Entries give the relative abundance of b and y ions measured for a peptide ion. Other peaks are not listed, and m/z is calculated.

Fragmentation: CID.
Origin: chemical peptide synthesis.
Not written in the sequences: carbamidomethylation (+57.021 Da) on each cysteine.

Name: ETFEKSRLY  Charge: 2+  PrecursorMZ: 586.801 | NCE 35
182.081 2 y1+
231.098 3 b2+
295.165 7 y2+
318.155 1 b5++
333.700 8 y5++
378.166 3 b3+
398.222 4 y6++
439.722 25 b7++
451.266 15 y3+
471.756 100 y7++
496.264 44 b8++
507.209 6 b4+
522.280 66 y8++
538.298 86 y4+
635.304 3 b5+
666.393 67 y5+
722.336 2 b6+
795.436 32 y6+
878.437 6 b7+
942.504 16 y7+
991.521 2 b8+
1043.552 1 y8+

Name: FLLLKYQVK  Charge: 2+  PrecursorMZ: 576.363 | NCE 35
246.181 3 y2+
261.160 44 b2+
269.155 1 y4++
333.203 2 y5++
374.240 43 y3+
374.244 43 b3+
389.745 4 y6++
389.747 4 b6++
446.287 100 y7++
453.776 1 b7++
487.328 10 b4+
502.829 29 y8++
503.310 29 b8++
537.303 54 y4+
615.423 4 b5+
665.398 62 y5+
778.482 74 y6+
778.486 74 b6+
891.566 78 y7+
906.545 8 b7+
1004.650 2 y8+
1005.613 22 b8+

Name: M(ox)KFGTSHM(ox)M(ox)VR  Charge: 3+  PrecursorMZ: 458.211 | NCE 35
137.597 1 y2++
175.119 9 y1+
211.115 1 y3++
212.107 14 b3++
274.187 4 y2+
276.138 14 b2+
284.633 2 y4++
291.141 4 b5++
353.162 11 y5++
396.678 25 y6++
403.187 31 b7++
421.223 12 y3+
423.206 39 b3+
447.202 19 y7++
475.713 25 y8++
476.704 9 b8++
549.247 100 y9++
550.222 26 b9++
568.258 33 y4+
581.275 14 b5+
613.294 14 y10++
668.307 5 b6+
705.317 2 y5+
792.349 4 y6+
805.366 1 b7+
893.397 1 y7+
950.418 1 y8+
952.402 1 b8+

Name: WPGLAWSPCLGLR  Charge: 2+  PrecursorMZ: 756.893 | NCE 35
284.139 2 b2+
288.203 1 y2+
341.161 7 b3+
345.224 5 y3+
358.200 2 y6++
454.245 8 b4+
458.309 3 y4+
494.755 1 y8++
525.282 18 b5+
530.274 1 y9++
615.327 1 y11++
618.339 4 y5+
663.853 51 y12++
711.361 20 b6+
715.392 70 y6+
798.393 6 b7+
802.424 100 y7+
895.446 1 b8+
988.503 71 y8+
1055.477 1 b9+
1059.540 58 y9+
1168.561 2 b10+
1172.625 7 y10+
1225.582 1 b11+
1229.646 20 y11+
1326.699 5 y12+
1338.666 2 b12+

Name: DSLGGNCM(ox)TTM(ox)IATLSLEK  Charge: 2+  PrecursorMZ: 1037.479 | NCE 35
316.150 1 b3+
373.172 2 b4+
389.239 14 y3+
430.193 1 b5+
476.271 100 y4+
511.284 2 y9++
544.236 7 b6+
589.356 28 y5+
612.331 5 y11++
690.403 74 y6+
704.267 6 b7+
761.440 70 y7+
765.864 5 y13++
822.886 12 y14++
851.302 29 b8+
851.396 29 y15++
874.524 28 y8+
936.449 71 y17++
952.350 13 b9+
1021.560 48 y9+
1053.398 4 b10+
1122.608 23 y10+
1200.433 6 b11+
1223.655 21 y11+
1313.517 11 b12+
1370.691 10 y12+
1384.554 19 b13+
1485.602 10 b14+
1530.721 11 y13+
1598.686 15 b15+
1644.764 4 y14+
1685.718 2 b16+
1758.807 2 y16+

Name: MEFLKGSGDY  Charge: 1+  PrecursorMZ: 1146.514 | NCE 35
354.130 1 y3+
408.159 44 b3+
441.162 1 y4+
498.183 3 y5+
521.243 22 b4+
626.278 38 y6+
649.338 10 b5+
706.359 23 b6+
739.362 17 y7+
793.391 25 b7+
850.413 12 b8+
886.430 35 y8+
965.440 100 b9+
1015.473 1 y9+

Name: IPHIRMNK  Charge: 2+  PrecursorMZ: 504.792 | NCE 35
147.113 1 y1+
211.144 1 b2+
231.147 1 b4++
261.156 1 y2+
309.198 1 b5++
331.194 1 y5++
348.203 2 b3+
392.196 2 y3+
399.724 100 y6++
431.739 2 b7++
448.250 38 y7++
461.287 3 b4+
548.297 3 y4+
617.388 1 b5+
661.381 4 y5+
748.429 1 b6+
798.440 7 y6+
862.472 2 b7+
895.493 1 y7+

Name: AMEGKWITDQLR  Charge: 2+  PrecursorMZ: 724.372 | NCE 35
203.085 1 b2+
288.203 2 y2+
332.127 2 b3+
352.165 1 b6++
373.214 1 y6++
389.149 4 b4+
416.262 26 y3+
459.231 1 b8++
466.253 2 y7++
516.745 1 b9++
517.244 10 b5+
530.301 3 y8++
531.289 12 y4+
558.812 28 y9++
623.333 18 y10++
632.336 35 y5+
637.316 2 b11++
688.853 8 y11++
703.323 23 b6+
745.420 48 y6+
816.407 16 b7+
917.455 4 b8+
931.500 100 y7+
1032.482 25 b9+
1059.595 11 y8+
1116.616 12 y9+
1160.541 2 b10+
1245.659 5 y10+
1273.625 4 b11+

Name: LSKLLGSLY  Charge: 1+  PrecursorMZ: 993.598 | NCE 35
295.165 1 y2+
329.218 2 b3+
382.197 1 y3+
439.219 2 y4+
442.302 13 b4+
552.303 5 y5+
555.386 23 b5+
612.408 41 b6+
665.387 8 y6+
699.440 35 b7+
793.482 16 y7+
812.524 100 b8+
880.514 3 y8+

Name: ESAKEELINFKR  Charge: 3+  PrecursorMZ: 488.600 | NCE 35
152.111 1 y2++
175.119 6 y1+
217.082 1 b2+
225.645 4 y3++
273.132 1 b5++
282.666 20 y4++
288.119 1 b3+
303.214 7 y2+
337.653 1 b6++
339.208 15 y5++
394.195 1 b7++
395.750 58 y6++
450.282 30 y3+
460.272 11 y7++
507.759 1 b9++
524.793 23 y8++
545.257 2 b5+
564.325 100 y4+
581.293 1 b10++
588.840 14 y9++
624.359 18 y10++
645.340 3 b11++
667.875 6 y11++
674.299 8 b6+
677.409 15 y5+
787.383 14 b7+
790.493 1 y6+
900.467 2 b8+
919.536 1 y7+
1014.510 1 b9+
1048.579 1 y8+
1161.579 1 b10+

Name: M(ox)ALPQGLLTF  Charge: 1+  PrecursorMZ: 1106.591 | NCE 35
332.164 1 b3+
380.218 1 y3+
429.217 1 b4+
493.302 1 y4+
550.324 2 y5+
557.275 3 b5+
614.297 3 b6+
678.382 1 y6+
727.381 20 b7+
775.435 100 y7+
840.465 36 b8+
888.519 15 y8+
941.512 29 b9+
959.556 1 y9+

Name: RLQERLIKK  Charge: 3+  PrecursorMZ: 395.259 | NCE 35
138.108 1 y2++
147.113 5 y1+
199.629 1 b3++
251.192 1 y4++
264.150 1 b4++
270.192 1 b2+
275.208 1 y2+
329.242 2 y5++
342.201 4 b5++
398.743 1 b6++
455.285 9 b7++
457.793 1 y7++
501.376 1 y4+
514.335 1 y8++
519.333 100 b8++
527.294 3 b4+
657.477 1 y5+
683.395 1 b5+
786.520 1 y6+
796.479 1 b6+
909.563 1 b7+
914.578 1 y7+

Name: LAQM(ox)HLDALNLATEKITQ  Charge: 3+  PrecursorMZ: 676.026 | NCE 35
245.155 1 y4++
248.124 14 y2+
299.144 1 b5++
313.187 1 b3+
360.200 2 y6++
361.208 2 y3+
395.719 1 y7++
413.200 2 b7++
448.718 3 b8++
452.261 2 y8++
460.222 2 b4+
489.303 9 y4+
505.260 8 b9++
509.282 13 y9++
562.282 37 b10++
565.824 3 y10++
601.343 10 y11++
618.346 56 y5+
618.824 56 b11++
654.342 56 b12++
704.866 11 b13++
710.365 1 b6+
715.398 3 y13++
719.393 43 y6+
769.388 9 b14++
783.928 1 y14++
790.430 33 y7+
825.392 4 b7+
833.435 10 b15++
857.446 1 y15++
889.977 100 b16++
896.429 5 b8+
903.515 7 y8+
921.475 2 y16++
956.993 3 y17++
1009.514 8 b9+
1017.557 3 y9+
1123.556 5 b10+
1130.642 1 y10+
1201.679 1 y11+
1236.641 2 b11+
1307.678 1 b12+
1408.725 1 b13+
1537.768 1 b14+